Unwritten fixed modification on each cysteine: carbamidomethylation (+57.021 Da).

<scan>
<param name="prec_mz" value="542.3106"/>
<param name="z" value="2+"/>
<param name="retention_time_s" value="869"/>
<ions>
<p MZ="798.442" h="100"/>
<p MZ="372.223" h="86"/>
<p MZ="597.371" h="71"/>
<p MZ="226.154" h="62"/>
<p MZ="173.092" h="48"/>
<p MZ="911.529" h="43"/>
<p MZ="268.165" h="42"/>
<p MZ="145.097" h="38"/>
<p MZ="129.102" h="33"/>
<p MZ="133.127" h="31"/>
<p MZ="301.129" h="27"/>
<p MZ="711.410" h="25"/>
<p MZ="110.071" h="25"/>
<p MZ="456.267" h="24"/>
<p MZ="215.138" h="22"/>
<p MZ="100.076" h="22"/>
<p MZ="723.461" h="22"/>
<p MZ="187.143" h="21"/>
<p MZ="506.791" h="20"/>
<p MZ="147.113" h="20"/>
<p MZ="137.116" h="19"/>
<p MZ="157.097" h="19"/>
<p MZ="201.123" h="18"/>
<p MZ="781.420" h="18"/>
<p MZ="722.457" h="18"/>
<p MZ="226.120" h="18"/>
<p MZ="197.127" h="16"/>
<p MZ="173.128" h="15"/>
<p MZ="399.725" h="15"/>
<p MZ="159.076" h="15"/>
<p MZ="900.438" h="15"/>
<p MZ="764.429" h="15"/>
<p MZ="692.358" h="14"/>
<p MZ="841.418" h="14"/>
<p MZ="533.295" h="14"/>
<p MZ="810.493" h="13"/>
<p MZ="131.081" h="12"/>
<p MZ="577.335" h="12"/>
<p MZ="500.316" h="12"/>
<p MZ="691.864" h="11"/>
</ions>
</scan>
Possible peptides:
#1 ATLSNPKPQK, 99%
Formula: C47H82N14O15
Calculated monoisotopic mass: 1082.6084 Da
Error: -1.6 ppm
Source protein: Chromosome alignment-maintaining phosphoprotein 1 (CHAMP1, Q96JM3)
Neutral mass: 1082.607 Da
Order not fixed by the main ion series: P8-Q9
Explained peaks: {"129.102": "y1-18", "145.097": "a2", "147.113": "y1", "173.092": "b2", "173.128": "internal LS-28", "187.143": "internal TL-28", "197.127": "internal TL-18", "201.123": "internal LS", "215.138": "internal TL", "226.154": "internal PK", "268.165": "b3-18", "372.223": "y3", "399.725": "y7^2", "456.267": "y8^2", "500.316": "y4", "506.791": "y9^2", "597.371": "y5", "711.410": "y6", "781.420": "y7-17", "798.442": "y7", "911.529": "y8"}

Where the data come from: Organism(s): Homo sapiens. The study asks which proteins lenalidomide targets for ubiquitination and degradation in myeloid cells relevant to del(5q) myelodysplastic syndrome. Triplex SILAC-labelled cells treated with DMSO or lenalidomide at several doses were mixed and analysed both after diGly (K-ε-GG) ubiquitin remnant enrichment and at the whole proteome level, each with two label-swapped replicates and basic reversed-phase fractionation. Recorded for this sample: extract: whole proteome; method: triplex SILAC (light/medium/heavy), basic reversed-phase fractionation, Q Exactive; silac mix: light lenalidomide 1 uM, medium lenalidomide 10 uM, heavy DMSO; fraction: 12. Protein digestion was performed with trypsin. These are HCD spectra.